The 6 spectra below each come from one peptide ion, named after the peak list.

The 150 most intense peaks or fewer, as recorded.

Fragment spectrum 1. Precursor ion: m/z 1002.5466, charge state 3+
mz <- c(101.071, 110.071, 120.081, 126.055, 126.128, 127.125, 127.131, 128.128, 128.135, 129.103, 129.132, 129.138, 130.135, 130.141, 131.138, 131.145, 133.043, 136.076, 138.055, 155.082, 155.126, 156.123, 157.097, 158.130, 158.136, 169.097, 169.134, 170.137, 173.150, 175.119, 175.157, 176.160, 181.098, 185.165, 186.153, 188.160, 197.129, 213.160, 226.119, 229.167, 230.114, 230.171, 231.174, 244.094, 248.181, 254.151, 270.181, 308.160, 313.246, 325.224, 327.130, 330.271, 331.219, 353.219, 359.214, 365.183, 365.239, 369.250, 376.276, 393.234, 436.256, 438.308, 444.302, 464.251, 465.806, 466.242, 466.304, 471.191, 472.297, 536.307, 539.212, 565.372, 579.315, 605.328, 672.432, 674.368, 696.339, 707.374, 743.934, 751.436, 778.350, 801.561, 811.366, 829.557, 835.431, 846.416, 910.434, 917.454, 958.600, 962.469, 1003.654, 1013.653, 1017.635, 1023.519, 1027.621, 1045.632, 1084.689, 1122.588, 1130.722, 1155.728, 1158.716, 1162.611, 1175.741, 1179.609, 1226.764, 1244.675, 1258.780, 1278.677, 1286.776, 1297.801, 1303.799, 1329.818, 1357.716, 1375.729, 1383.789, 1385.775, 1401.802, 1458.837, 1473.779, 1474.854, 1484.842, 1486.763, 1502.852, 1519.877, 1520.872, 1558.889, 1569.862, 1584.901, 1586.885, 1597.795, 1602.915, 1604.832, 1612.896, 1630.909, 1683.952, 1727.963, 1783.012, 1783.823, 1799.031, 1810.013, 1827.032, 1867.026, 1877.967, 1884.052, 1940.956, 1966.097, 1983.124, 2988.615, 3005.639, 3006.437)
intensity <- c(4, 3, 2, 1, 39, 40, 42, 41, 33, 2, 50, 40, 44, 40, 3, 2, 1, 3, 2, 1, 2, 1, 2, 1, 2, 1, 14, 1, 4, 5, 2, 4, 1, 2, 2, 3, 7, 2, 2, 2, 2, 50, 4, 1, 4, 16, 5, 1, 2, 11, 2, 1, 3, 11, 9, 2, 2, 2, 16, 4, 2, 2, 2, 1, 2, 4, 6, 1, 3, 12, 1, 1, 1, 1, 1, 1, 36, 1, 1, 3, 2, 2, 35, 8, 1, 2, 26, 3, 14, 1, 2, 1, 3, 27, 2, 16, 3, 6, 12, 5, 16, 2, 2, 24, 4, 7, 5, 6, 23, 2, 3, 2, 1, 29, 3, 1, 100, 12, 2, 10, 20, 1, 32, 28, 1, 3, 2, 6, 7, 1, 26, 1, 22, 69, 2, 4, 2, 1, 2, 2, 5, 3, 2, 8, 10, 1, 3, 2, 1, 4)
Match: (tmt)-ELK(tmt)ESLQDTQPVGVLVDC(cam)C(cam)K(tmt)
Probability: 99%
Mass error: -0.1 ppm; Bond coverage: 19 of 19; Organism: Homo sapiens; Measured neutral mass: 3004.618 Da; Residues the ladder does not order: none
Peak annotations:
101.071 → imm(Q)
126.128 → reporter
127.125 → reporter
127.131 → reporter
128.128 → reporter
128.135 → reporter
129.103 → internal VG-CO
129.132 → reporter
129.138 → reporter
130.135 → reporter
130.141 → reporter
131.138 → reporter
131.145 → reporter
133.043 → imm(C(cam))
157.097 → internal VG
169.134 → internal PV-CO
170.137 → internal PV-CO isotope
185.165 → internal VL-CO
197.129 → internal PV
213.160 → internal VL
226.119 → internal QP
230.114 → internal TQ
230.171 → tag ion
231.174 → tag ion isotope
244.094 → internal QD
254.151 → internal PVG
270.181 → internal GVL
331.219 → a1
353.219 → internal PVGV
359.214 → b1
369.250 → internal VGVL
376.276 → y1
444.302 → a2
466.304 → internal PVGVL
472.297 → b2
536.307 → y2
565.372 → internal PVGVLV
696.339 → y3
801.561 → a3
811.366 → y4
829.557 → b3
910.434 → y5
958.600 → b4
1017.635 → a5
1023.519 → y6
1027.621 → b5-H2O
1045.632 → b5
1122.588 → y7
1130.722 → a6
1158.716 → b6
1179.609 → y8
1258.780 → a7
1278.677 → y9
1286.776 → b7
1357.716 → y10-H2O
1375.729 → y10
1383.789 → b8-H2O
1401.802 → b8
1474.854 → a9
1484.842 → b9-H2O
1486.763 → y11-NH3
1502.852 → b9
1602.915 → a10
1604.832 → y12
1612.896 → b10-H2O
1630.909 → b10
1727.963 → b11
1799.031 → a12
1810.013 → b12-NH3
1827.032 → b12
1867.026 → b13-NH3
1884.052 → b13
1966.097 → b14-NH3
1983.124 → b14
3005.639 → parent

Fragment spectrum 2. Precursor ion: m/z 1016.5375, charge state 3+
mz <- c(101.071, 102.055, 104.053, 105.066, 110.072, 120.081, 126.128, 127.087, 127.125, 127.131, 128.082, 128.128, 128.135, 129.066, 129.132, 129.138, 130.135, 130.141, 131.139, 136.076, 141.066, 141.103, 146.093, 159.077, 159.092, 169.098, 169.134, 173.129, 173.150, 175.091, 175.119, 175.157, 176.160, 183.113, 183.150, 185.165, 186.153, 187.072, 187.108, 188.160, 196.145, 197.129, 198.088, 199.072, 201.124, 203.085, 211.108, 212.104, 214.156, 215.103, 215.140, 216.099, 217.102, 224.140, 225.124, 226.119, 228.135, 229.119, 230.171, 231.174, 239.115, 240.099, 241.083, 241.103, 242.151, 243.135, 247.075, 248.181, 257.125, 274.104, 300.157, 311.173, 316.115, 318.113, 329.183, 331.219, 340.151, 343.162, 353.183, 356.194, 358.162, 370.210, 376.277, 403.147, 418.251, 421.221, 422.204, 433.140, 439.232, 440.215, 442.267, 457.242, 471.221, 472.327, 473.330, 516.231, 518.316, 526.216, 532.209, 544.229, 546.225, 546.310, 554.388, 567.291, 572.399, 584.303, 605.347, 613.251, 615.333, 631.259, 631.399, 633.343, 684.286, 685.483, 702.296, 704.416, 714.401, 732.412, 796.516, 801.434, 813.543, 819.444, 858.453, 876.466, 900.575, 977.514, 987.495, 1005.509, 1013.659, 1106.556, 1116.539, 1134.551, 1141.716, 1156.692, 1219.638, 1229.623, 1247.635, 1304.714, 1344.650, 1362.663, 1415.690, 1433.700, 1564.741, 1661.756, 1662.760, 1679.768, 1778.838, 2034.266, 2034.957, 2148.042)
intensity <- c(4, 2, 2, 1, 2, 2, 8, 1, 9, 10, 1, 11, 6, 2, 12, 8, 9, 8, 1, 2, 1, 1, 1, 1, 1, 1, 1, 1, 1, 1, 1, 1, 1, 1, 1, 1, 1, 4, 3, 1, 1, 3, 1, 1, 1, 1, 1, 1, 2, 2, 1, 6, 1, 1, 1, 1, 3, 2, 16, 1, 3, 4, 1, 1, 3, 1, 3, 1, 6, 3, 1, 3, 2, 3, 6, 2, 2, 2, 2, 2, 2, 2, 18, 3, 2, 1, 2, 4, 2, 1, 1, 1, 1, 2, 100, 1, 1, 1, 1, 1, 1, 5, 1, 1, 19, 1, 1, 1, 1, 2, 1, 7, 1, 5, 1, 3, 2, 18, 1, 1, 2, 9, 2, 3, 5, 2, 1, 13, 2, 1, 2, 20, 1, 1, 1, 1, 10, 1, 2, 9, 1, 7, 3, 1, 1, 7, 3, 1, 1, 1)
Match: (tmt)-TSQSVSGEEIDAMDVQQLSQIVPK(tmt)
Probability: 99%
Mass error: +0.3 ppm; Bond coverage: 23 of 23; Organism: Homo sapiens; Measured neutral mass: 3046.591 Da; Residues the ladder does not order: none
Peak annotations:
101.071 → imm(Q)
102.055 → imm(E)
104.053 → imm(M)
126.128 → reporter
127.125 → reporter
127.131 → reporter
128.128 → reporter
128.135 → reporter
129.132 → reporter
129.138 → reporter
130.135 → reporter
130.141 → reporter
131.139 → reporter
159.077 → internal GE-CO
169.098 → internal SV-H2O
169.134 → internal VP-CO
173.129 → internal LS-CO
175.091 → internal AM-CO
183.113 → internal LS-H2O
187.072 → internal GE
187.108 → internal SV
197.129 → internal VP
198.088 → internal SQ-H2O
201.124 → internal LS
203.085 → internal AM
214.156 → internal QL-CO
215.103 → internal DV
215.140 → internal EI-CO
216.099 → internal SQ
217.102 → internal SQ isotope
225.124 → internal EI-H2O
228.135 → internal VQ
229.119 → internal ID
230.171 → tag ion
231.174 → tag ion isotope
242.151 → internal QL
243.135 → internal EI
247.075 → internal MD
257.125 → internal QQ
274.104 → internal SGE
300.157 → internal IDA
311.173 → internal QLS-H2O
316.115 → internal GEE
318.113 → internal DAM
329.183 → internal QLS
331.219 → b1
340.151 → internal EID-H2O
343.162 → internal DVQ
356.194 → internal VQQ
358.162 → internal EID
370.210 → internal QQL
376.277 → y1
403.147 → internal SGEE
418.251 → b2
433.140 → internal DAMD
442.267 → internal LSQI
457.242 → internal QQLS
471.221 → internal DVQQ
473.330 → y2
518.316 → a3
546.310 → b3
554.388 → y3-H2O
572.399 → y3
605.347 → a4
615.333 → b4-H2O
633.343 → b4
685.483 → y4
704.416 → a5
714.401 → b5-H2O
732.412 → b5
796.516 → y5-NH3
801.434 → b6-H2O
813.543 → y5
819.444 → b6
858.453 → b7-H2O
876.466 → b7
900.575 → y6
977.514 → a8
987.495 → b8-H2O
1005.509 → b8
1013.659 → y7
1106.556 → a9
1116.539 → b9-H2O
1134.551 → b9
1141.716 → y8
1219.638 → a10
1229.623 → b10-H2O
1247.635 → b10
1344.650 → b11-H2O
1362.663 → b11
1415.690 → b12-H2O
1433.700 → b12
1564.741 → b13
1661.756 → b14-H2O
1662.760 → b14-H2O isotope
1679.768 → b14
1778.838 → b15
2034.957 → b17
2148.042 → b18

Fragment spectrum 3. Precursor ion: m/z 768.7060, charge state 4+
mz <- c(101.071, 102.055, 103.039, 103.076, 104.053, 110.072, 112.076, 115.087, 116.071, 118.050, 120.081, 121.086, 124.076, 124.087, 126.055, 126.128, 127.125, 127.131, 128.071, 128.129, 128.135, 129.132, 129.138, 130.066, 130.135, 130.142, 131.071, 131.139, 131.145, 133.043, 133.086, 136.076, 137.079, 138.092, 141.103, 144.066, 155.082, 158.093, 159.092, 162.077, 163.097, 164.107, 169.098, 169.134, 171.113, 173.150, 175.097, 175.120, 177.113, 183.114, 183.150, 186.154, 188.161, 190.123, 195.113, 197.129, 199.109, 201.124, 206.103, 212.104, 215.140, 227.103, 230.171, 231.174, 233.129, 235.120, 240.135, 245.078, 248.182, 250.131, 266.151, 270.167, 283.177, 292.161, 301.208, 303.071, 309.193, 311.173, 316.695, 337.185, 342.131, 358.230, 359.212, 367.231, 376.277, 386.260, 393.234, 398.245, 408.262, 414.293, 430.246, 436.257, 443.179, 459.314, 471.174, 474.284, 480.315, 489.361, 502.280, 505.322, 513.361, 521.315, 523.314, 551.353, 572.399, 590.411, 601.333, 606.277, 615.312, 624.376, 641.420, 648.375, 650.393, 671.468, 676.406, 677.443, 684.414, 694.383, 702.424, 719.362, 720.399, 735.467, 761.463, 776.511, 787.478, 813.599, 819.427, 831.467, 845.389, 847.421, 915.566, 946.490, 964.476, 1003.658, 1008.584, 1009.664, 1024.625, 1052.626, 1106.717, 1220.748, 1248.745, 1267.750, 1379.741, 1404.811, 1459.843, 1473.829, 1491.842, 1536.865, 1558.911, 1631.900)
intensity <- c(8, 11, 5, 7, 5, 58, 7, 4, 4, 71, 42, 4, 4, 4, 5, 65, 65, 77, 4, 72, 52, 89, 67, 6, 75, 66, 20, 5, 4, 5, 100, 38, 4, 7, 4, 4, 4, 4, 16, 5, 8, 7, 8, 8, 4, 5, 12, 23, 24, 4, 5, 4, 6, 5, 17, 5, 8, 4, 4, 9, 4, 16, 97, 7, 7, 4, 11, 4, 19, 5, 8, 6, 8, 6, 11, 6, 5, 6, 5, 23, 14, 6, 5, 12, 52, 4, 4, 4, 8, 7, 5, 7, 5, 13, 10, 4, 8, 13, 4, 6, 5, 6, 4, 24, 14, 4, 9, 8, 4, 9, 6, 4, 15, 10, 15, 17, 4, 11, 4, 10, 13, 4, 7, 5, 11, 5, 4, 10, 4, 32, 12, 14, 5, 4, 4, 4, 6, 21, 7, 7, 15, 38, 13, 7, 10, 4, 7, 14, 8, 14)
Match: (tmt)-HLAPPGLHPVPGGVFPVPPAAVVLM(ox)K(tmt)
Probability: 90%
Mass error: +0.8 ppm; Bond coverage: 11 of 25; Organism: Homo sapiens; Measured neutral mass: 3070.795 Da; Residues the ladder does not order: P4-L7, P9-V10, P11-G13, F15-V22, V23-L24
Peak annotations:
104.053 → imm(M)
110.072 → imm(H)
120.081 → imm(F)
121.086 → imm(F) isotope
126.128 → reporter
127.125 → reporter
127.131 → reporter
128.129 → reporter
128.135 → reporter
129.132 → reporter
129.138 → reporter
130.135 → reporter
130.142 → reporter
131.139 → reporter
131.145 → reporter
230.171 → tag ion
231.174 → tag ion isotope
367.231 → b1
376.277 → y1
459.314 → y2-CH4SO
480.315 → b2
523.314 → y2
551.353 → b3
572.399 → y3-CH4SO
671.468 → y4-CH4SO
735.467 → y4
915.566 → b7
1009.664 → y8-CH4SO
1024.625 → a8
1052.626 → b8
1106.717 → y9-CH4SO
1220.748 → a10
1248.745 → b10
1459.843 → b13
1558.911 → b14

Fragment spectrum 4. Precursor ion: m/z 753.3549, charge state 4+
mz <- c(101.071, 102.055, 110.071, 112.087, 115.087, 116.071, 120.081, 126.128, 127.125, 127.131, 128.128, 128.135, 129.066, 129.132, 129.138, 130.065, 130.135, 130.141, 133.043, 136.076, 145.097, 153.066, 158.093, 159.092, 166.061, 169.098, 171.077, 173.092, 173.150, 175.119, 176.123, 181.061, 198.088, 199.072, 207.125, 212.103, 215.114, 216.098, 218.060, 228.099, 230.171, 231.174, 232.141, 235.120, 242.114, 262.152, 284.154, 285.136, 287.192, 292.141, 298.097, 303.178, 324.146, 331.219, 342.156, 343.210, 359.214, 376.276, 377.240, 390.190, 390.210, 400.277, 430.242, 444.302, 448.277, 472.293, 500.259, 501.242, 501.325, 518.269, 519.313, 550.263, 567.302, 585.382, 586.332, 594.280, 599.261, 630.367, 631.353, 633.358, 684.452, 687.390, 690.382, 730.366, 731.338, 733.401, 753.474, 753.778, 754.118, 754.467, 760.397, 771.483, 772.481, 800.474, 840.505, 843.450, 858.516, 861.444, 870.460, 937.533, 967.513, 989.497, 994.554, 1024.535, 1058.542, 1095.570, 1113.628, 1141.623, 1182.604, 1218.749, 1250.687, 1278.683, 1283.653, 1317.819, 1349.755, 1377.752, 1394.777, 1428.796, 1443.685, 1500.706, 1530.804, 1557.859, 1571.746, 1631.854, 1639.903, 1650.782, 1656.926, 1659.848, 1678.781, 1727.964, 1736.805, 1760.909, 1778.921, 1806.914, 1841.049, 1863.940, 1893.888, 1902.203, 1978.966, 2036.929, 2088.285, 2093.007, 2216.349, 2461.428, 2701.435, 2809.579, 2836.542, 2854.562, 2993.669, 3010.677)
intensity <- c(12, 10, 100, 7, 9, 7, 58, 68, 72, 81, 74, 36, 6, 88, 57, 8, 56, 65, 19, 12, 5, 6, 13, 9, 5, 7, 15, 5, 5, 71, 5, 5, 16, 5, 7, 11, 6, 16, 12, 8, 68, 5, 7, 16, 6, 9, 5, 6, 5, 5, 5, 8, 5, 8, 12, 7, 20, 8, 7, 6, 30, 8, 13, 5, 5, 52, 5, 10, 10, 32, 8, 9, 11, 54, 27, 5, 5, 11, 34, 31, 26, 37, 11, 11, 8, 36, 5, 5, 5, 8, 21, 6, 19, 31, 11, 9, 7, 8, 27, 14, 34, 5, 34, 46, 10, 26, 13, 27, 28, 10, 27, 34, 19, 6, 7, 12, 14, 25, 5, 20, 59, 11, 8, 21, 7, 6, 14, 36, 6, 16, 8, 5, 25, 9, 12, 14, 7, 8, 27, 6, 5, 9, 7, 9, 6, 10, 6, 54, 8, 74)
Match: (tmt)-EIIVSSFSC(cam)EHC(cam)GWNNTEIQSAGR
Probability: 99%
Mass error: -0.2 ppm; Bond coverage: 14 of 23; Organism: Homo sapiens; Measured neutral mass: 3009.390 Da; Residues the ladder does not order: F7-C12, G13-N16
Peak annotations:
101.071 → imm(Q)
102.055 → imm(E)
110.071 → imm(H)
112.087 → imm(R-NH3)
120.081 → imm(F)
126.128 → reporter
127.125 → reporter
127.131 → reporter
128.128 → reporter
128.135 → reporter
129.132 → reporter
129.138 → reporter
130.135 → reporter
130.141 → reporter
133.043 → imm(C(cam))
158.093 → y1-NH3
159.092 → imm(W)
175.119 → y1
176.123 → y1 isotope
198.088 → internal SAG-H2O
215.114 → y2-NH3
216.098 → internal SAG
230.171 → tag ion
231.174 → tag ion isotope
232.141 → y2
303.178 → y3
331.219 → a1
359.214 → b1
390.210 → y4
444.302 → a2
500.259 → y5-H2O
501.242 → y5-NH3
518.269 → y5
585.382 → b3
631.353 → y6
684.452 → b4
760.397 → y7
771.483 → b5
840.505 → b6-H2O
858.516 → b6
861.444 → y8
1650.782 → a12
1678.781 → b12

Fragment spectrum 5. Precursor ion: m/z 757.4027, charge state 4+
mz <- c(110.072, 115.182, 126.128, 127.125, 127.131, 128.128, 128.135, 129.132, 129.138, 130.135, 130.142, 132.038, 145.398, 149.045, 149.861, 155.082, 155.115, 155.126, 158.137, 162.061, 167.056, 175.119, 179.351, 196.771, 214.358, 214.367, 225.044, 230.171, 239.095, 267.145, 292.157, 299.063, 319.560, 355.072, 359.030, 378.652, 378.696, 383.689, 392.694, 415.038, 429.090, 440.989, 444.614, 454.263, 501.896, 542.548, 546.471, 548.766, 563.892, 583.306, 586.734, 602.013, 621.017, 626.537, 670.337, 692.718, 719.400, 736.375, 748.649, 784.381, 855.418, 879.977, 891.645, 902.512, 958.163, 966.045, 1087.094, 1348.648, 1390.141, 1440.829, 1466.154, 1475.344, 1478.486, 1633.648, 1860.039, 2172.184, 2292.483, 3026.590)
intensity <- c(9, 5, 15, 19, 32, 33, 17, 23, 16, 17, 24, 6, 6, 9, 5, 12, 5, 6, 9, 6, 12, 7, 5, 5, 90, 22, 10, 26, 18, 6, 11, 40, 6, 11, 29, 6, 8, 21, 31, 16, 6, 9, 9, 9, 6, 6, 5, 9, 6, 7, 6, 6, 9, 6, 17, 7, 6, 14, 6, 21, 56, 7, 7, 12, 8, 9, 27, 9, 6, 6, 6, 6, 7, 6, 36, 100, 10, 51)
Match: (tmt)-SHESNAPGSAGGQASEK(tmt)PREGTGK(tmt)
Probability: 90%
Mass error: +1.0 ppm; Bond coverage: 7 of 23; Organism: Homo sapiens; Measured neutral mass: 3025.582 Da; Residues the ladder does not order: S1-H2, P7-S9, G11-K24
Peak annotations:
110.072 → imm(H)
126.128 → reporter
127.125 → reporter
127.131 → reporter
128.128 → reporter
128.135 → reporter
129.132 → reporter
129.138 → reporter
130.135 → reporter
130.142 → reporter
230.171 → tag ion
292.157 → b3++
383.689 → b5-H2O++
392.694 → b5++
454.263 → b2
548.766 → b9++
583.306 → b3
670.337 → b4
784.381 → b5
855.418 → b6
966.045 → y15++
1860.039 → y14
2172.184 → y18
3026.590 → parent

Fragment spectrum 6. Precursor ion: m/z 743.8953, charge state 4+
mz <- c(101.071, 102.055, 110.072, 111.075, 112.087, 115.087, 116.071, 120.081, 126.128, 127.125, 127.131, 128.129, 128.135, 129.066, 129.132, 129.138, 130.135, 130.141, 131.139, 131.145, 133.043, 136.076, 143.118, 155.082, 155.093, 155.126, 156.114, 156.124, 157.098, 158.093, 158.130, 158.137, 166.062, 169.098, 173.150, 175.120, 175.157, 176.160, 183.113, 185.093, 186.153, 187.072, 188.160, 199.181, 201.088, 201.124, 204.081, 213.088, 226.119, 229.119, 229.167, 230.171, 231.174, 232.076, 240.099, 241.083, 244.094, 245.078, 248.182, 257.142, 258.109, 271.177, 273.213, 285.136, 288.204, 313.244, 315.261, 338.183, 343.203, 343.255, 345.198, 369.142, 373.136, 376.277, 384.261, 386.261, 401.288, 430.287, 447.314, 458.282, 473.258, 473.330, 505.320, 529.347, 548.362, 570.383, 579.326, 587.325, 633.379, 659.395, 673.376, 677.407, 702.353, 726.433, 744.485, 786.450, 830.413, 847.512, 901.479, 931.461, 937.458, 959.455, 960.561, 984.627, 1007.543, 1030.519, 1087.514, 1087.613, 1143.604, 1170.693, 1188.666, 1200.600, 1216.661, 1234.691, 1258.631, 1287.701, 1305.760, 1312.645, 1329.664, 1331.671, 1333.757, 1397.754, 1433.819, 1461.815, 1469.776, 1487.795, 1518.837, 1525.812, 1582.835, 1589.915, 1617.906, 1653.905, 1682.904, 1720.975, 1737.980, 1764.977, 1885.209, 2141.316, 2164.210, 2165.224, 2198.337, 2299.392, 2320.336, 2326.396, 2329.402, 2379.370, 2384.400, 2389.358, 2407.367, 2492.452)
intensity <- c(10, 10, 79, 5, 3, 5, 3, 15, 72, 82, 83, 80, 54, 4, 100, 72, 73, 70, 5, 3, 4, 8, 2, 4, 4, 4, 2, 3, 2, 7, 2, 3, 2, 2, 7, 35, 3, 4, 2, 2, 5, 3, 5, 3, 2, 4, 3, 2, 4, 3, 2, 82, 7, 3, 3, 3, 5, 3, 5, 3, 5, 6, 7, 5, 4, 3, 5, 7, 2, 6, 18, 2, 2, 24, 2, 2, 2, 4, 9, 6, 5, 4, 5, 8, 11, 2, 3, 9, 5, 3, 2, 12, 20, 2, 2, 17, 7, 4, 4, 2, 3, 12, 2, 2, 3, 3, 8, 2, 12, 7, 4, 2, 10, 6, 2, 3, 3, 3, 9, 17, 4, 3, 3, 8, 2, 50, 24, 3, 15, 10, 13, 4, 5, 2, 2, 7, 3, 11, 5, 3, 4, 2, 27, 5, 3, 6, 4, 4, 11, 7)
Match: (tmt)-LM(ox)NSK(tmt)GEYQGVFHC(cam)AVETAK(tmt)
Probability: 99%
Mass error: +0.6 ppm; Bond coverage: 11 of 19; Organism: Homo sapiens; Measured neutral mass: 2971.552 Da; Residues the ladder does not order: M2-E7, V11-H13, A15-V16
Peak annotations:
101.071 → imm(Q)
102.055 → imm(E)
110.072 → imm(H)
111.075 → imm(H) isotope
120.081 → imm(F)
126.128 → reporter
127.125 → reporter
127.131 → reporter
128.129 → reporter
128.135 → reporter
129.132 → reporter
129.138 → reporter
130.135 → reporter
130.141 → reporter
131.139 → reporter
131.145 → reporter
133.043 → imm(C(cam))
136.076 → imm(Y)
230.171 → tag ion
231.174 → tag ion isotope
315.261 → a1
343.255 → b1
376.277 → y1
430.287 → y2-NH3
447.314 → y2
548.362 → y3
659.395 → y4-H2O
677.407 → y4
847.512 → y6
984.627 → b5-CH4SO
1007.543 → y7
1170.693 → b7-CH4SO
1234.691 → b7
1333.757 → b8-CH4SO
1397.754 → b8
1461.815 → b9-CH4SO
1518.837 → b10-CH4SO
1525.812 → b9
1582.835 → b10
1617.906 → b11-CH4SO
1764.977 → b12-CH4SO

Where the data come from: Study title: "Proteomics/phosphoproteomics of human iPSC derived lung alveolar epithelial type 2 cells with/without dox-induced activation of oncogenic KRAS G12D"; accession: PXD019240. The sample analysed here came from Homo sapiens. Digestion enzyme: trypsin. Source instrument: Q Exactive HF-X. These are deconvoluted peaks, so an ion of higher charge, the precursor included, can appear at its 1+ m/z.